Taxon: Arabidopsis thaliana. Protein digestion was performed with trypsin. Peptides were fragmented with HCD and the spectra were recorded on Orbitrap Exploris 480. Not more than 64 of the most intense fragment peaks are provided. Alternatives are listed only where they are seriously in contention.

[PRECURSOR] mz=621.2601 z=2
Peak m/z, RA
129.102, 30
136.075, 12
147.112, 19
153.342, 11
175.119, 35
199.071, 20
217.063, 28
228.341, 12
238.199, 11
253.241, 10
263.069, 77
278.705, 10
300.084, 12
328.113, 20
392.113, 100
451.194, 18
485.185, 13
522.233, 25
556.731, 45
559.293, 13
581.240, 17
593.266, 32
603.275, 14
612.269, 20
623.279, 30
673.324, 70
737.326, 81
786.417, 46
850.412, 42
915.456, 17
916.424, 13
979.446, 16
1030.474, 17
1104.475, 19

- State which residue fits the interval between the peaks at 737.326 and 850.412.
  The separation is 113.086, consistent with leucine or isoleucine (L/I) at residue mass 113.084.

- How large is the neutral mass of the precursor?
  1240.506 Da. Working: subtract the proton mass 1.00728 from the m/z, then multiply by 2.

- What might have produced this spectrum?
  M[+15.9949]DEINTAM[+15.9949]ER
Posterior probability: 99%
Lower-ranked matches: n/a

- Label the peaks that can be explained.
  y1 175.119, b2-CH4SO 199.071, b2 263.069, b3-CH4SO 328.113, b3 392.113, y3 451.194, y4 522.233, y5 623.279, y6-CH4SO 673.324, y6 737.326, y7 850.412, y8-CH4SO 915.456, y8 979.446, y9-CH4SO 1030.474

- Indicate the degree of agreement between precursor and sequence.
  Theoretical m/z = 621.2605, thus error = -0.6 ppm.

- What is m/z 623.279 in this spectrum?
  For m/z 623.279, the assignment is y5: the last 5 residues (TAMER), charge 1+.

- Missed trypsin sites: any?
  Zero.

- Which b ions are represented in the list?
  b2 and b3.